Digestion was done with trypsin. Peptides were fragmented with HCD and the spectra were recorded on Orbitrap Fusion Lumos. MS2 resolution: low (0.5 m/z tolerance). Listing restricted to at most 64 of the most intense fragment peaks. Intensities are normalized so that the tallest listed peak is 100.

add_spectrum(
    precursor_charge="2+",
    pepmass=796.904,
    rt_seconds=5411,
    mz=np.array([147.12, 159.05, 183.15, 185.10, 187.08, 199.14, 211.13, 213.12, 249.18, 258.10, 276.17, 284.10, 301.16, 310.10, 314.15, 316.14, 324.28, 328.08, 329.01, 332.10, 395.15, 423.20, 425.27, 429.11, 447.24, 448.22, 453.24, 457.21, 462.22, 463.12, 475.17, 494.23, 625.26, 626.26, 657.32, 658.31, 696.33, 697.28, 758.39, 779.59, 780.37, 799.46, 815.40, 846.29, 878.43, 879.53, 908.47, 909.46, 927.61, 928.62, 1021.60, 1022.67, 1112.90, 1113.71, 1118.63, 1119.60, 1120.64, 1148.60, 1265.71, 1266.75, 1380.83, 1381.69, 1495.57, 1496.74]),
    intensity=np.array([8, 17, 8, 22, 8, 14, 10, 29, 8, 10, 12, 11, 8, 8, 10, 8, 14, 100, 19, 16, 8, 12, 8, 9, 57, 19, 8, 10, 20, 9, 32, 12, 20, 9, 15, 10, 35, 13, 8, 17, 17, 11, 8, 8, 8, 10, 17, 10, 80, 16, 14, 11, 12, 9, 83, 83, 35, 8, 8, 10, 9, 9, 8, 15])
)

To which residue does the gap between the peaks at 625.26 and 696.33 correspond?
For a gap of 71.07, the match is alanine (A), with residue mass 71.04.

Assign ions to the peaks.
y1 at 147.12 | immonium W at 159.05 | a2 at 185.10 | b2 at 213.12 | y2-H2O at 258.10 | y2 at 276.17 | b3-H2O at 310.10 | b3 at 328.08 | a4 at 447.24 | b4-H2O at 457.21 | y3 at 462.22 | b4 at 475.17 | y4 at 625.26 | y4 isotope at 626.26 | a6 at 657.32 | y5 at 696.33 | y5 isotope at 697.28 | b7-H2O at 780.37 | b8-H2O at 879.53 | y7 at 908.47 | y7 isotope at 909.46 | y8 at 1021.60 | y8 isotope at 1022.67 | y9 at 1118.63 | y10 at 1265.71 | y11 at 1380.83 | y11 isotope at 1381.69

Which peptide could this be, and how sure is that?
1. PDDFPLLVAYWEK (prob. 99%)